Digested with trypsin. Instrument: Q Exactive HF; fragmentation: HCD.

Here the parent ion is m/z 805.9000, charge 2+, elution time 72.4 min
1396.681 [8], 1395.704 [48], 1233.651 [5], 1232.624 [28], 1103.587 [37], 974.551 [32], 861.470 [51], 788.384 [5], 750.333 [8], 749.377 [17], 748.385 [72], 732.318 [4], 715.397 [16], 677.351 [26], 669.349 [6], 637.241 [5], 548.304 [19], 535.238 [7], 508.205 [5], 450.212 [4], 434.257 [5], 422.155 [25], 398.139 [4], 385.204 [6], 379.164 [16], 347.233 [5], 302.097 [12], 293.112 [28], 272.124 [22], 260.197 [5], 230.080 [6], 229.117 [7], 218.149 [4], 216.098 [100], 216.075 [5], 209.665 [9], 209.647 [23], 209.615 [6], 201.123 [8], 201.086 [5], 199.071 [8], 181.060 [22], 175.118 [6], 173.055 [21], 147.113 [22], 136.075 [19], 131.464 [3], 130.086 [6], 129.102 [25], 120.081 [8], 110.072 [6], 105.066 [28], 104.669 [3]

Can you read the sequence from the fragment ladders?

Precursor m/z = 805.9000, charge = 2+, neutral mass = 1609.785 Da.

Take water plus a proton (19.018) as the start and read the y series from the C-terminus:
y1 147.113: +128.095 = K
y2 260.197: +113.084 = L/I
y3 347.233: +87.036 = S
y4 434.257: +87.024 = S
y5 548.304: +114.047 = N
y6 677.351: +129.047 = E
y7 748.385: +71.034 = A
y8 861.470: +113.085 = L/I
y9 974.551: +113.081 = L/I
y10 1103.587: +129.036 = E
y11 1232.624: +129.037 = E
y12 1395.704: +163.080 = Y
How far from the last y ion to MH+? 215.09 = perhaps N + T, or Q + S (order unknown)

b series, reading in from the N-terminus, initial value a proton (1.007):
b2 216.098: +215.091 = perhaps N + T, or Q + S (order unknown)
b3 379.164: +163.066 = Y
b4 508.205: +129.041 = E
b5 637.241: +129.036 = E
b6 750.333: +113.092 = L/I

What the steps support is [215.091]YEELLAENSSLK; they leave the rest open. Any L could be I.

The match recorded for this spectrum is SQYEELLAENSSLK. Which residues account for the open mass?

215.091 Da is SQ, whose residues add up to 215.091.
The peptide's calculated mass is 1609.784 Da.

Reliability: 0.99
Peak assignments: [(129.102, "y(1)-18"), (130.086, "y(1)-17"), (136.075, "imm. Y"), (147.113, "y(1)"), (199.071, "b(2)-17"), (201.086, "int AE"), (201.123, "int SL"), (216.098, "b(2)"), (260.197, "y(2)"), (293.112, "int YE"), (347.233, "y(3)"), (379.164, "b(3)"), (422.155, "int YEE"), (434.257, "y(4)"), (508.205, "b(4)"), (535.238, "int YEEL"), (548.304, "y(5)"), (637.241, "b(5)"), (677.351, "y(6)"), (732.318, "b(6)-18"), (748.385, "y(7)"), (750.333, "b(6)"), (861.470, "y(8)"), (974.551, "y(9)"), (1103.587, "y(10)"), (1232.624, "y(11)"), (1395.704, "y(12)")]